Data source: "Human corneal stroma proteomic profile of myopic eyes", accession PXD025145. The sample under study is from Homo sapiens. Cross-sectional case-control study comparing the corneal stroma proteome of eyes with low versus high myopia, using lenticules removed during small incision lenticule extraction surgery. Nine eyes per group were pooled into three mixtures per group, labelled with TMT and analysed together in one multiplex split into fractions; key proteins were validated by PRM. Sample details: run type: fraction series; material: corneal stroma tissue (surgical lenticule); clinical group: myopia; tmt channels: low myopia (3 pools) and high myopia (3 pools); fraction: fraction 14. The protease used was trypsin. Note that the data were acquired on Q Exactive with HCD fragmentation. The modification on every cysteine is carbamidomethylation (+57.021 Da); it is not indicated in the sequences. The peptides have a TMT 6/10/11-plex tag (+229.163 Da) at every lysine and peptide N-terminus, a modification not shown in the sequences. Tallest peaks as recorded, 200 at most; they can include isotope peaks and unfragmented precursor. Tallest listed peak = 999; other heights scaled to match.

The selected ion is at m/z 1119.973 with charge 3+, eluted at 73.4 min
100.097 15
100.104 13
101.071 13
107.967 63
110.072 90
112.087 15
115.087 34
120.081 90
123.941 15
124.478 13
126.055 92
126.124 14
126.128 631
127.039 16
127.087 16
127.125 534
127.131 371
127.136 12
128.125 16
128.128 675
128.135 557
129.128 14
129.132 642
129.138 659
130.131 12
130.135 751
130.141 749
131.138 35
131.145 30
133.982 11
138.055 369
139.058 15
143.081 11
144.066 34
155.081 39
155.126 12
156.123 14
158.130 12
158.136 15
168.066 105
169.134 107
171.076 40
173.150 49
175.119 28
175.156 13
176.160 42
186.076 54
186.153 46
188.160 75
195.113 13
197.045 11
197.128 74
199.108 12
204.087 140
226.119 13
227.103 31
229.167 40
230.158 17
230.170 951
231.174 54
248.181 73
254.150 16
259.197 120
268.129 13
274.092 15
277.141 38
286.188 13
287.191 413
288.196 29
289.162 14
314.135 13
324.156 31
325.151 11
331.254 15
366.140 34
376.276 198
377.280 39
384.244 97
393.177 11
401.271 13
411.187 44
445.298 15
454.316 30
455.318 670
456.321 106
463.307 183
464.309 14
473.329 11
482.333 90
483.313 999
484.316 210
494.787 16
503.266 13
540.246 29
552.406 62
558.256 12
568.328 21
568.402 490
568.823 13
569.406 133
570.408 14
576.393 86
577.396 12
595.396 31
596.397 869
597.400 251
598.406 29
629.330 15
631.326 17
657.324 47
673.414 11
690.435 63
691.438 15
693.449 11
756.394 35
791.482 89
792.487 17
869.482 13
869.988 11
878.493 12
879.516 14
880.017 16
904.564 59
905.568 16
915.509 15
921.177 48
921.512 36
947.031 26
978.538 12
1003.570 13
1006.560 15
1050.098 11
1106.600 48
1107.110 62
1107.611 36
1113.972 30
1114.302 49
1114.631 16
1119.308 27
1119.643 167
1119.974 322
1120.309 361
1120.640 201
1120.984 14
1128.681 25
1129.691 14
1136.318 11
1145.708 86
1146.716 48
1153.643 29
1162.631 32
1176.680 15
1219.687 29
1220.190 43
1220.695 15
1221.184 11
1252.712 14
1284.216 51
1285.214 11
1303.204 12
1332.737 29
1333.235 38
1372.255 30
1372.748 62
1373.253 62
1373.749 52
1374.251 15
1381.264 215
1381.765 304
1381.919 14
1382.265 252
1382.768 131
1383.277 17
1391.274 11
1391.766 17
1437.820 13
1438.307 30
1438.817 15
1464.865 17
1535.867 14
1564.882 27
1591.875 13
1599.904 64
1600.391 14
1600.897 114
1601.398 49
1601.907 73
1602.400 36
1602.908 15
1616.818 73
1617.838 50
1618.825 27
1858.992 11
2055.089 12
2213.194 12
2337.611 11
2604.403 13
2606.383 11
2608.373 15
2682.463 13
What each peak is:
mz,ion
101.071,imm Q
110.072,imm H
112.087,imm R-NH3
120.081,imm F
126.124,reporter
126.128,reporter
127.125,reporter
127.131,reporter
127.136,reporter
128.125,reporter
128.128,reporter
128.135,reporter
129.128,reporter
129.132,reporter
129.138,reporter
130.131,reporter
130.135,reporter
130.141,reporter
131.138,reporter
131.145,reporter
169.134,internal-PV-CO
195.113,internal-PP
197.128,internal-PV
199.108,internal-PE-CO
227.103,internal-PE
230.170,intact tag
231.174,intact tag isotope
259.197,a1+
287.191,b1+
288.196,b1+ isotope
314.135,internal-PES
324.156,internal-PPE
376.276,y1+
377.280,y1+ isotope
384.244,b2+
411.187,internal-PPES
445.298,y2-H2O+
455.318,a3+
456.321,a3+ isotope
463.307,y2+
464.309,y2+ isotope
483.313,b3+
484.316,b3+ isotope
558.256,internal-PPESF
568.402,a4+
569.406,a4+ isotope
570.408,a4+ 2nd isotope
576.393,y3+
577.396,y3+ isotope
596.397,b4+
597.400,b4+ isotope
598.406,b4+ 2nd isotope
657.324,internal-PPESFV
673.414,y4-NH3+
690.435,y4+
691.438,y4+ isotope
693.449,b5+
791.482,y5+
792.487,y5+ isotope
878.493,y13++
879.516,b14++
880.017,b14++ isotope
904.564,y6+
905.568,y6+ isotope
947.031,y14++
1003.570,y15++
1106.600,b18++
1107.110,b18++ isotope
1107.611,b18++ 2nd isotope
1113.972,p-NH3+++
1114.302,p-NH3+++ isotope
1114.631,p-NH3+++ 2nd isotope
1119.643,p+++
1119.974,p+++ isotope
1120.309,p+++ 2nd isotope
1120.640,p+++ 3rd isotope
1128.681,y8-NH3+
1129.691,y8-NH3+ isotope
1145.708,y8+
1146.716,y8+ isotope
1153.643,b9+
1219.687,y19++
1220.190,y19++ isotope
1220.695,y19++ 2nd isotope
1252.712,b10+
1284.216,y20++
1332.737,y21++
1333.235,y21++ isotope
1372.255,y22-H2O++
1372.748,y22-NH3++
1373.253,y22-NH3++ isotope
1373.749,y22-NH3++ 2nd isotope
1374.251,y22-NH3++ 3rd isotope
1381.264,y22++
1381.765,y22++ isotope
1382.265,y22++ 2nd isotope
1382.768,y22++ 3rd isotope
1391.274,b23++
1391.766,b23++ isotope
1464.865,b12+
1535.867,y25++
First choice: GPVLPPESFVVLHRPNQDQILTNLSK selected as M+1 (confidence 99%)
Modifications: only the fixed ones | Monoisotopic mass: 3355.9022 Da | Protein: Procollagen C-endopeptidase enhancer 1 (PCOLCE, Q15113) | Position in protein: 409-434 | Protein's organism: Homo sapiens | Observed mass: 3356.897 Da (M+1 peak) | Residues whose order the peaks leave open: S8-F9, P15-D18, Q19-I20